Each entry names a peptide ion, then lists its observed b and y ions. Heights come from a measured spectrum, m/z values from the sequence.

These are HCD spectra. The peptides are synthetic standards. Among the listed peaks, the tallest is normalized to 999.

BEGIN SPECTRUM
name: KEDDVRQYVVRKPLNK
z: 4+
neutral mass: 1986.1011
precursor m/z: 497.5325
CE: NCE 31
147.113 [446] "y1"
258.145 [71] "b2"
261.156 [143] "y2"
373.172 [36] "b3"
471.293 [54] "y4"
488.199 [339] "b4"
500.644 [999] "y12^3"
538.986 [71] "y13^3"
576.325 [54] "b14^3"
577.328 [161] "y14^3"
614.339 [214] "b15^3"
620.343 [464] "y15^3"
694.868 [36] "b11^2"
END SPECTRUM

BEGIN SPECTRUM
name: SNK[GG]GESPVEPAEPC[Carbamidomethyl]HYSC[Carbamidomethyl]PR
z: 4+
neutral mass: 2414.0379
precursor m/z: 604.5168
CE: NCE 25
202.082 [30] "b2"
407.688 [90] "b7^2"
410.182 [10] "y6^2"
444.220 [40] "b3"
457.222 [50] "b8^2"
458.529 [290] "y11^3"
519.234 [20] "y4"
521.744 [90] "b9^2"
538.724 [190] "y8^2"
566.917 [110] "y14^3"
595.928 [40] "y15^3"
603.245 [30] "y9^2"
630.284 [30] "b5"
638.763 [50] "y10^2"
682.298 [30] "y5"
687.290 [999] "y11^2"
717.316 [130] "b6"
738.662 [30] "y18^3"
751.811 [240] "y12^2"
801.345 [50] "y13^2"
814.369 [10] "b7"
849.872 [40] "y14^2"
913.437 [100] "b8"
1042.480 [70] "b9"
1076.440 [60] "y8"
END SPECTRUM

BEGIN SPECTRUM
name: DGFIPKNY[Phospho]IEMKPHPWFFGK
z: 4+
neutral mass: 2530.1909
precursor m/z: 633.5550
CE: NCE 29
147.113 [60] "y1"
173.056 [40] "b2"
204.134 [50] "y2"
320.124 [330] "b3"
351.203 [40] "y3"
391.205 [220] "y6^2"
433.208 [20] "b4"
498.271 [50] "y4"
508.261 [70] "y8^2"
572.309 [20] "y9^2"
625.288 [40] "y14^3"
637.829 [60] "y10^2"
667.986 [50] "y15^3"
684.350 [50] "y5"
700.337 [999] "y16^3"
702.350 [80] "y11^2"
727.672 [20] "b17^3"
738.032 [180] "y17^3"
758.892 [40] "y12^2"
772.399 [20] "b7"
781.403 [140] "y6"
787.055 [50] "y18^3"
875.905 [100] "b14^2"
918.462 [30] "y7"
937.428 [60] "y14^2"
1015.515 [90] "y8"
1050.002 [20] "y16^2"
END SPECTRUM

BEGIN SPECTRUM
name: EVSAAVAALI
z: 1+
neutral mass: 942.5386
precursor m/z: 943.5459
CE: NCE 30
229.118 [110] "b2"
245.186 [90] "y2"
316.150 [140] "b3"
387.187 [140] "b4"
458.225 [999] "b5"
557.293 [509] "b6"
628.330 [679] "b7"
699.367 [430] "b8"
END SPECTRUM

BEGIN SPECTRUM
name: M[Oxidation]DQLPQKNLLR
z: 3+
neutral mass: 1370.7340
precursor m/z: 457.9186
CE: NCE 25
175.119 [70] "y1"
263.070 [80] "b2"
288.203 [110] "y2"
322.216 [90] "y5^2"
386.245 [30] "y6^2"
391.128 [110] "b3"
401.287 [110] "y3"
434.772 [999] "y7^2"
491.314 [300] "y8^2"
504.212 [100] "b4"
515.330 [340] "y4"
555.343 [230] "y9^2"
601.265 [10] "b5"
612.857 [430] "y10^2"
643.425 [140] "y5"
729.324 [10] "b6"
771.484 [30] "y6"
868.536 [100] "y7"
END SPECTRUM

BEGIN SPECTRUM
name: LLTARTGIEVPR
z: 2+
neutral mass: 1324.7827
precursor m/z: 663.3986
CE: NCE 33
175.119 [360] "y1"
227.175 [230] "b2"
272.172 [320] "y2"
328.223 [70] "b3"
371.240 [579] "y3"
464.272 [30] "y8^2"
478.282 [40] "b9^2"
499.791 [70] "y9^2"
500.283 [90] "y4"
550.315 [70] "y10^2"
555.361 [110] "b5"
606.857 [60] "y11^2"
613.367 [40] "y5"
656.409 [20] "b6"
670.388 [220] "y6"
771.436 [370] "y7"
826.515 [60] "b8"
955.557 [999] "b9"
1054.625 [440] "b10"
1151.678 [90] "b11"
END SPECTRUM

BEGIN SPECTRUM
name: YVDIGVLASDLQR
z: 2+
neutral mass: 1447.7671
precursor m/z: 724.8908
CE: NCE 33
175.119 [100] "y1"
263.139 [260] "b2"
303.178 [30] "y2"
378.166 [749] "b3"
416.262 [160] "y3"
491.250 [40] "b4"
531.289 [60] "y4"
548.271 [70] "b5"
618.321 [210] "y5"
643.359 [10] "y12^2"
647.340 [60] "b6"
689.358 [460] "y6"
760.424 [10] "b7"
802.442 [629] "y7"
901.510 [180] "y8"
958.532 [999] "y9"
1071.616 [180] "y10"
1146.604 [10] "b11"
1186.643 [440] "y11"
1285.711 [20] "y12"
END SPECTRUM

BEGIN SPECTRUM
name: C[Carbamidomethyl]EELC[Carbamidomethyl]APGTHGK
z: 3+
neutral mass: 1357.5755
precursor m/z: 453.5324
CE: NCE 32
147.113 [40] "y1"
204.134 [70] "y2"
290.081 [220] "b2"
298.661 [470] "y6^2"
334.180 [20] "y7^2"
341.193 [170] "y3"
414.195 [20] "y8^2"
419.123 [549] "b3"
442.241 [70] "y4"
499.262 [260] "y5"
532.207 [310] "b4"
596.315 [999] "y6"
667.352 [120] "y7"
692.238 [50] "b5"
827.383 [30] "y8"
END SPECTRUM

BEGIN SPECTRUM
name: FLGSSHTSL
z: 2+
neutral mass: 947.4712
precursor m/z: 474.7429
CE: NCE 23
132.102 [20] "y1"
219.134 [20] "y2"
261.160 [290] "b2"
318.181 [20] "b3"
401.209 [30] "y8^2"
409.196 [10] "b8^2"
457.241 [20] "y4"
544.273 [20] "y5"
631.305 [30] "y6"
688.326 [999] "y7"
801.410 [130] "y8"
817.384 [10] "b8"
END SPECTRUM

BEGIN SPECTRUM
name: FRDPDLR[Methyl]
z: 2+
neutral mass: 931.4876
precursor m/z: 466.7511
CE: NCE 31
189.135 [110] "y1"
302.219 [999] "y2"
304.177 [50] "b2"
419.204 [190] "b3"
514.298 [170] "y4"
629.325 [60] "y5"
631.283 [729] "b5"
744.367 [40] "b6"
END SPECTRUM

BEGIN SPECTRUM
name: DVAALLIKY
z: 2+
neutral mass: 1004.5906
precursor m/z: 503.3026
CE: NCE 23
182.081 [370] "y1"
215.103 [849] "b2"
286.140 [340] "b3"
310.176 [360] "y2"
325.218 [20] "y5^2"
357.177 [280] "b4"
396.255 [60] "y7^2"
412.766 [100] "b8^2"
423.260 [170] "y3"
445.789 [10] "y8^2"
470.261 [200] "b5"
536.344 [240] "y4"
583.345 [380] "b6"
649.428 [250] "y5"
696.429 [290] "b7"
720.465 [280] "y6"
791.503 [999] "y7"
824.524 [20] "b8"
END SPECTRUM